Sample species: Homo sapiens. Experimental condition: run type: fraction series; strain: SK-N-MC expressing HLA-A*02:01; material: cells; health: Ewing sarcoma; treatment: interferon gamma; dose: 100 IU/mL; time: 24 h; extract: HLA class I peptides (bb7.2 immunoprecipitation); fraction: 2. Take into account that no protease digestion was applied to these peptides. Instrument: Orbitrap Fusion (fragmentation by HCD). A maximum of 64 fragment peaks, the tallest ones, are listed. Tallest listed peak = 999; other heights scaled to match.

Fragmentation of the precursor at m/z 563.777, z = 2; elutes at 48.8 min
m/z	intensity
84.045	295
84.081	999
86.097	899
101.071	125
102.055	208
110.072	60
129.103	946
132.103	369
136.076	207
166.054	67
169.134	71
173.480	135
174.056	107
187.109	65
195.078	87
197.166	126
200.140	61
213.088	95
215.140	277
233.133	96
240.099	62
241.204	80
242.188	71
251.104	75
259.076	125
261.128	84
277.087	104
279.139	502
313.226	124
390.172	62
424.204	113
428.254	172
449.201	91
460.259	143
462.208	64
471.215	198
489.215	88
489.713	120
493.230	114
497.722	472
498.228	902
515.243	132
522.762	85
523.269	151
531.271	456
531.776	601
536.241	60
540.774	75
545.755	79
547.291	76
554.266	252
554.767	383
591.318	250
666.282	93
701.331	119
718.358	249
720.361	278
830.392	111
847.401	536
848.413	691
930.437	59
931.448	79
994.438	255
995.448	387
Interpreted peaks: immonium E-H2O 84.045 | immonium K-NH3 84.081 | immonium L/I 86.097 | immonium Q 101.071 | immonium E 102.055 | y1 132.103 | immonium Y 136.076 | b2 200.140 | y2-CH4SO 215.140 | y2-H2O 261.128 | y2 279.139 | b3 313.226 | y3-NH3 390.172 | b4 428.254 | b8-NH3++ 489.713 | b8++ 498.228 | precursor-CH4SO++ 531.776 | y4 536.241 | precursor-H2O++ 554.767 | b5 591.318 | b6 720.361 | b7 848.413 | b8 995.448
Peptide candidates:
1. KALDYEQM[Oxidation]L	confident
Calculated mass: 1125.5376 Da | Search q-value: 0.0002 | Protein: Syndetin (VPS50, Q96JG6) | Position in protein: 787-795 | Protein's organism: Homo sapiens